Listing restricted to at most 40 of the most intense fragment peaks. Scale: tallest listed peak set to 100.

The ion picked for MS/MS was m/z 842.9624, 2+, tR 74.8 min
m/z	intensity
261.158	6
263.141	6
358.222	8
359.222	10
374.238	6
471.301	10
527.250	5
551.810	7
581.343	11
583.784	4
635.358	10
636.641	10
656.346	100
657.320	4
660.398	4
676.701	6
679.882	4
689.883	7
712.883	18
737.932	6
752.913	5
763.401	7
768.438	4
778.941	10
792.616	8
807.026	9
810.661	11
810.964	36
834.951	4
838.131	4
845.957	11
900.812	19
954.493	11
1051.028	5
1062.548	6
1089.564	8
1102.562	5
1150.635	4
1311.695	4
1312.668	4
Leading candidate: FLLPFIFRDM[Oxidation]ELK (75%) / something else (25%)
Measured neutral mass: 1683.910 Da
Explained peaks:
y10: 1311.70
y10(2+): 656.35
y11(2+): 712.88
b2: 261.16
b3: 374.24
b4: 471.30
y9-CH4SO: 1150.64
p-CH4SO(2+): 810.96

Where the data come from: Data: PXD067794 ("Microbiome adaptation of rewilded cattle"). The sample originates from Bos taurus. Sample conditions: material: feces; setting: rewilded free-ranging herd, forest and coastal foraging; extract: microbial cell protein, in-gel tryptic digest. The digesting enzyme was trypsin. Spectra were acquired on timsTOF Pro.